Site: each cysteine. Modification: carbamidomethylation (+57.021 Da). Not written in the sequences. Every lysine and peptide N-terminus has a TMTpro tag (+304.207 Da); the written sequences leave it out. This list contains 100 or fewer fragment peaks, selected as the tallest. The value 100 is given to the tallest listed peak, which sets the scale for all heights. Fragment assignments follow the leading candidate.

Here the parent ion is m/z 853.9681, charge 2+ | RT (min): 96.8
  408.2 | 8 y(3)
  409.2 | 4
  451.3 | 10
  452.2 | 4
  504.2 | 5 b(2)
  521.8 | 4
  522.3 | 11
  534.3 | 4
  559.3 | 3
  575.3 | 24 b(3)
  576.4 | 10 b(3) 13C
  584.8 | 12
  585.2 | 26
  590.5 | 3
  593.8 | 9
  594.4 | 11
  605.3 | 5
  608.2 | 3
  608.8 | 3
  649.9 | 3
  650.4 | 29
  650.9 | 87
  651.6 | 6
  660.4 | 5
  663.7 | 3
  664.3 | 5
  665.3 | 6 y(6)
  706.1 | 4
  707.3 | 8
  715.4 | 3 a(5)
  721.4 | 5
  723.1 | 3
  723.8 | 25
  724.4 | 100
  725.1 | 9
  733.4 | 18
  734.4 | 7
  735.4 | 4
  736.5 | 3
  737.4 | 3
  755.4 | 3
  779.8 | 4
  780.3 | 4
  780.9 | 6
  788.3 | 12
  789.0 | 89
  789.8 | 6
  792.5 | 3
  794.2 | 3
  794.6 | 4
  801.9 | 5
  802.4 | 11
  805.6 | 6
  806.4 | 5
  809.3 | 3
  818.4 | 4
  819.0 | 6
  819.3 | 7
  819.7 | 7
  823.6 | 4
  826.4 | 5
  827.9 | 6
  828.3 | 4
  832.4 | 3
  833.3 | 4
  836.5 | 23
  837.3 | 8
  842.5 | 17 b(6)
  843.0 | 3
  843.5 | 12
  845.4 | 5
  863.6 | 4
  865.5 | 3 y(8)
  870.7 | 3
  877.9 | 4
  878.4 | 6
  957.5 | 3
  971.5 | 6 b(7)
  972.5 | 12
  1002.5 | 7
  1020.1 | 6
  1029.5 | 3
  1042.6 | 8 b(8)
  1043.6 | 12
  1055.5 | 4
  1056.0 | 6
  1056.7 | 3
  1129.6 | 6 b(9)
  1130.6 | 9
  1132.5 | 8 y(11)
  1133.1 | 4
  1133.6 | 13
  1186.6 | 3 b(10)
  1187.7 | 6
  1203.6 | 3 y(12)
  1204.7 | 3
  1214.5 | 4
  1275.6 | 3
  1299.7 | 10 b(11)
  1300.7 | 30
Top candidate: QAAPAVEASGLFEL, probability 90%
Elemental formula: C71[13C]7H124N16[15N]2O24
Calculated monoisotopic mass: 1705.9211 Da
Matched intensity: 12%
Source protein: Uncharacterized protein (KY5_2569, A0A291Q7W6)
Protein positions: 97-110
Order not shown by the fragments: Q1-A2, P4-V6, F12-L14

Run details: Sample organism: Streptomyces formicae. Conditions of this sample: material: whole-cell biomass; medium: SFM agar; time: 5 days growth. Protease used: trypsin. Fragmentation by CID; spectra measured on Orbitrap Eclipse. Fragments were measured at unit resolution, so match them within 0.5 m/z.